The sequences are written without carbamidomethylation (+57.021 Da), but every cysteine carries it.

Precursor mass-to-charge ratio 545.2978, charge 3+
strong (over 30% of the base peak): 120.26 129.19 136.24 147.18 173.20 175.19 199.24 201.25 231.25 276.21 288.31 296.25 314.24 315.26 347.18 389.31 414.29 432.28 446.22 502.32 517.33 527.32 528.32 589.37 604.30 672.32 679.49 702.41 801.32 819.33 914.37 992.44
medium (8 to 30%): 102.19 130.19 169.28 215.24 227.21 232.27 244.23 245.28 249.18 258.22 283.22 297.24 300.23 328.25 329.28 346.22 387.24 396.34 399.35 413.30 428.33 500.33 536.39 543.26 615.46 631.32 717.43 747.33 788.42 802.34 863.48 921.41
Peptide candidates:
- EFQREEILSILEK | 99%
Matched intensity: 28%; Backbone bonds with an ion: 9 of 12; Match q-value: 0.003
Interpreted peaks:
- 120.26: imm(F)
- 147.18: y1
- 249.18: a2
- 258.22: y2-H2O
- 276.21: y2
- 387.24: b3-H2O
- 389.31: y3
- 399.35: y7-H2O 2+
- 502.32: y4
- 543.26: b4-H2O
- 589.37: y5
- 615.46: y10 2+
- 672.32: b5-H2O
- 679.49: y11 2+
- 702.41: y6
- 819.33: b6

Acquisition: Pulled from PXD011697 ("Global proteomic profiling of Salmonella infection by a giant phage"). The analysed material came from Salmonella phage SPN3US. The sample: material: cells; medium: M9CA medium with glucose. The sample was digested using trypsin. The instrument used was Orbitrap Fusion Lumos. MS2 resolution: low (0.5 m/z tolerance).